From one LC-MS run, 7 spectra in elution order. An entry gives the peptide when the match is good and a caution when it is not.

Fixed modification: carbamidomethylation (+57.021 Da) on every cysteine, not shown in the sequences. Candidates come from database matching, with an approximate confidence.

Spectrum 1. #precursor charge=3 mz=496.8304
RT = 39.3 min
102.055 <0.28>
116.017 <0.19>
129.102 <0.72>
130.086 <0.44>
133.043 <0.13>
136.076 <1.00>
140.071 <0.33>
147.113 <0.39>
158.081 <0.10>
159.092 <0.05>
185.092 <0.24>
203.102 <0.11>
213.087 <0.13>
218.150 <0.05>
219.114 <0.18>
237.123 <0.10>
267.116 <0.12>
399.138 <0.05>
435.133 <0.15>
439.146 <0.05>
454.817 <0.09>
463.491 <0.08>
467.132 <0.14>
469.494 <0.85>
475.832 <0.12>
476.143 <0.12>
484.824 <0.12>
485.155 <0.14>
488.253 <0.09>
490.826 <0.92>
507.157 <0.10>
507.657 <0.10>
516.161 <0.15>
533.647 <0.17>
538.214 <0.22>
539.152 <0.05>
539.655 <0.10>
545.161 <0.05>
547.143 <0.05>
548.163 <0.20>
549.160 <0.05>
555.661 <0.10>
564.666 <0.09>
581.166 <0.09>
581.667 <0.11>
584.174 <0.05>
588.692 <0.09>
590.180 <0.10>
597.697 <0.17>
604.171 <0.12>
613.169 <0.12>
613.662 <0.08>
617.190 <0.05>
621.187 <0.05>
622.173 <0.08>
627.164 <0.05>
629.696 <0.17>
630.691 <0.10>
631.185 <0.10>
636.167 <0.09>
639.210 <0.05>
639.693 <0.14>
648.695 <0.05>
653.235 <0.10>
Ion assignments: y1 147.113, y2 218.150, y4 538.214, y5 653.235, y9²⁺ 548.163, y10²⁺ 629.696, y1-H2O 129.102, y1-NH3 130.086, y9-NH3²⁺ 539.655, y10-CH4SO²⁺ 597.697, y10-NH3²⁺ 621.187, b2-H2O 213.087, a1 102.055, a2 203.102, precursor-H2O³⁺ 490.826, immonium C(cam) 133.043, immonium Y 136.076
Rank 1: ETYGEM(ox)ADCCAK, carrying a calcium ion in place of two protons (+37.947 Da) at an undetermined site (0.90)

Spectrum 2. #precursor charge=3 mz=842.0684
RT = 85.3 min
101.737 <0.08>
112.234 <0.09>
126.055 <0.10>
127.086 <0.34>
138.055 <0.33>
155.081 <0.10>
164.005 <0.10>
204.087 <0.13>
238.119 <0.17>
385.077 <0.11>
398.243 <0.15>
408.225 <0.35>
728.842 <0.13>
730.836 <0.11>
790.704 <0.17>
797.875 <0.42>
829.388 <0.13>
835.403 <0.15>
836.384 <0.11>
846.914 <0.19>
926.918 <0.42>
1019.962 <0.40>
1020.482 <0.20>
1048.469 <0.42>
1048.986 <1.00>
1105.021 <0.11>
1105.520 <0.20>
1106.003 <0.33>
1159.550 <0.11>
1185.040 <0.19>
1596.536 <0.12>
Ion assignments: y12²⁺ 728.842, y14²⁺ 846.914, y15²⁺ 926.918, y16²⁺ 1019.962, y17²⁺ 1048.469, y18²⁺ 1105.021, b2 155.081, b5-H2O 408.225, a2 127.086, precursor-NH3³⁺ 835.403, y18²⁺ 13C 1105.520
Rank 1: GPGTLGWCVHNESCLPRPEQAR as its M+3 isotope (0.90)

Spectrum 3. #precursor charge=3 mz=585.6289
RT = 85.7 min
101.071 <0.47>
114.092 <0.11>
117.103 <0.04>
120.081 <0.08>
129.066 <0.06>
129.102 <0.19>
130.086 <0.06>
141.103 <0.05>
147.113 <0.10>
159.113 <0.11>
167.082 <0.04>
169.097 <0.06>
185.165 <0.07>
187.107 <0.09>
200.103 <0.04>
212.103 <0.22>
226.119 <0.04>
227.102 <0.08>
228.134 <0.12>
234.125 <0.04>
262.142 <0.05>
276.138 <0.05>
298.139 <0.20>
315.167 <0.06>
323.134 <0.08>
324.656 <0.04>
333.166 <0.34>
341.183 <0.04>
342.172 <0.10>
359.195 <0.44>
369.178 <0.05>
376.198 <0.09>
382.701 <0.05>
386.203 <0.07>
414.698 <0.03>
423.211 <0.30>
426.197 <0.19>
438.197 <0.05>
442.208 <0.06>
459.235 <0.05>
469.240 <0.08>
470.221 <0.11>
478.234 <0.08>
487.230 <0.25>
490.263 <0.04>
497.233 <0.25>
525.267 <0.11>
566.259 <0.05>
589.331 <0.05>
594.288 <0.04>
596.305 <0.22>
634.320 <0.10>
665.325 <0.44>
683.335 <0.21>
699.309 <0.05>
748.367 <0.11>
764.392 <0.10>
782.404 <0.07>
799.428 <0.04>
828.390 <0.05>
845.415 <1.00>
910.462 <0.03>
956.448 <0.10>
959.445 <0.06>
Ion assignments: y1 147.113, y2 262.142, y3 359.195, y5 634.320, y6 748.367, y7 845.415, y7²⁺ 423.211, b2 169.097, b3 298.139, b4 369.178, b5 497.233, b6 596.305, b7 683.335, b8 782.404, b9 910.462, y1-H2O 129.102, y1-NH3 130.086, y3-H2O 341.183, y4-H2O 469.240, y4-NH3 470.221, y7-NH3 828.390, y7-NH3²⁺ 414.698, y8-NH3 956.448, y8-H2O²⁺ 478.234, b7-H2O 665.325, b8-H2O 764.392, a2 141.103, VS-CO internal 159.113, VS internal 187.107, AQ internal 200.103, PN internal 212.103, QP internal 226.119, PE internal 227.102, QV internal 228.134, QVS internal 315.167, AQVS internal 386.203, PEAQ internal 426.197, QPNF internal 487.230, PEAQV internal 525.267, PNFQPD internal 699.309, immonium Q 101.071, immonium F 120.081
Rank 1: APEAQVSVQPNFQPDK (0.99)

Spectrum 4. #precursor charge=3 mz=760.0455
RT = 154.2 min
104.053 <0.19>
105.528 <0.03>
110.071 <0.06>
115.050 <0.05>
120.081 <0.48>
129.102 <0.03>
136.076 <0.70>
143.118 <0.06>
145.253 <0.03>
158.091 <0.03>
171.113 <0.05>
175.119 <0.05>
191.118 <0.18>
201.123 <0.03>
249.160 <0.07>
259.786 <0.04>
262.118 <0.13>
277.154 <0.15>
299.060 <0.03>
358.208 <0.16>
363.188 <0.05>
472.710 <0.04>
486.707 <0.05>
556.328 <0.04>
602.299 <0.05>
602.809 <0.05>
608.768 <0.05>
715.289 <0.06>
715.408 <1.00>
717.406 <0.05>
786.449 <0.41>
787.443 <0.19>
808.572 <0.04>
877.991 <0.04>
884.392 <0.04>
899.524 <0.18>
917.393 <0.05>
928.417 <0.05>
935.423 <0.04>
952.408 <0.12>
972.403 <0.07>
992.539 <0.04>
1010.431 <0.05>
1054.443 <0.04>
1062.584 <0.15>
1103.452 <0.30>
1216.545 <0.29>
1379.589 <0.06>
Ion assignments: y1 175.119, y7 715.408, y7²⁺ 358.208, y8 786.449, y9 899.524, y10 1062.584, b9 972.403, b10 1103.452, b11 1216.545, b12 1379.589, y1-NH3 158.091, IY-CO internal 249.160, IY internal 277.154, immonium M 104.053, immonium Y 136.076
Rank 1: LPQ(deam)GCGEQTMIYLAPTLAASR (0.45); alternatively LPQGCGEQ(deam)TMIYLAPTLAASR (0.40); alternatively something unlisted (0.15)
Same sequence; the site is what is uncertain.

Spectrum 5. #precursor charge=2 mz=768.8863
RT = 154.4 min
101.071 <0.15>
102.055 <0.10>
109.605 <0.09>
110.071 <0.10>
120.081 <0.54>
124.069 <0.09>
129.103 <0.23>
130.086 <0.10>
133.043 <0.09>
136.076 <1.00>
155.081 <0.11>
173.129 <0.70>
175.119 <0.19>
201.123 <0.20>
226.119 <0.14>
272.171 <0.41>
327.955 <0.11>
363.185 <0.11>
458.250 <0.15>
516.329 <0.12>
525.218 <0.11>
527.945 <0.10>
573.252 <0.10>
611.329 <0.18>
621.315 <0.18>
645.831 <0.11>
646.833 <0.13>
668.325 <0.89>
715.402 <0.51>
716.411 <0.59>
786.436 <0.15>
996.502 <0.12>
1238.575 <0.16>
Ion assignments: y1 175.119, y2 272.171, y3 458.250, y4 621.315, y7 996.502, y11²⁺ 668.325, b2 201.123, a2 173.129, PG internal 155.081, PGA internal 226.119, immonium F 120.081, immonium Y 136.076
Rank 1: TVPGANDLFYWPR as its M+1 isotope (0.99)

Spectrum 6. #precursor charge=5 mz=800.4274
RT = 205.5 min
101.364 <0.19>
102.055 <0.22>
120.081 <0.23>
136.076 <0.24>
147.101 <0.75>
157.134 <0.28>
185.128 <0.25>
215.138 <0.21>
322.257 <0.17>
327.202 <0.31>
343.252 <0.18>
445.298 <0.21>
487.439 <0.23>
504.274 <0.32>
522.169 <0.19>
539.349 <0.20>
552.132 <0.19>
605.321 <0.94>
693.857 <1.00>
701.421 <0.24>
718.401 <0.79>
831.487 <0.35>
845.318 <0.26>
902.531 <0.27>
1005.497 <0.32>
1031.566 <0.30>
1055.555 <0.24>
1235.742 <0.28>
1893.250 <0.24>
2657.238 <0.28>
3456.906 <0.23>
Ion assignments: y4 504.274, y5 605.321, y6 718.401, y7 831.487, y8 902.531, y9 1031.566, b2 185.128, b4 327.202, b6 539.349, b12 1235.742, a2 157.134, LT internal 215.138, immonium E 102.055
Rank 1: ALAAVLLQALDRPASPPAPSGSQQGPAEEAAEALLTETVR as its M+2 isotope (0.85); alternatively something unlisted (0.15)

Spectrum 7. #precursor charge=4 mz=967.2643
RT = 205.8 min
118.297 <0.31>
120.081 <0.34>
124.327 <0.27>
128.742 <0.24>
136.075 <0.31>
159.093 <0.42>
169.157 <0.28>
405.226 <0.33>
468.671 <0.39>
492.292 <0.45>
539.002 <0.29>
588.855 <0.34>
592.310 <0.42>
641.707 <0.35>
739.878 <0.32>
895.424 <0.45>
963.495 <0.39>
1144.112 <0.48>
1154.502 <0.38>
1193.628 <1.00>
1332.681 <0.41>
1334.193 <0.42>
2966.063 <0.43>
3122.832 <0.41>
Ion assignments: y4 492.292, y13²⁺ 739.878, b19²⁺ 1144.112, b20²⁺ 1193.628, b22²⁺ 1332.681, b5-NH3 592.310, immonium F 120.081, immonium Y 136.075
Rank 1: QLNRPEFLEVTLDRPFLFAVYDQSATALHFLGR as its M+2 isotope (0.60); alternatively something unlisted (0.40)

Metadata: The material is from Macaca mulatta. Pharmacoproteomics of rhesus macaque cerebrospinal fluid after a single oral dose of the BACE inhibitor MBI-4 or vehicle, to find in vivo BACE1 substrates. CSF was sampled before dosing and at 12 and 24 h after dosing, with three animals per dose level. CSF (50 µL) digested with LysC and trypsin by FASP, desalted on C18 STAGE tips. 1 µg peptides on EASY-nLC 1000, 50 cm C18 column, 270 min gradient, Q Exactive, top 10 fragmentation, label-free quantification. Experimental condition: material: cerebrospinal fluid. Proteins were subjected to digestion with trypsin. Acquisition details: instrument Q Exactive, fragmentation HCD.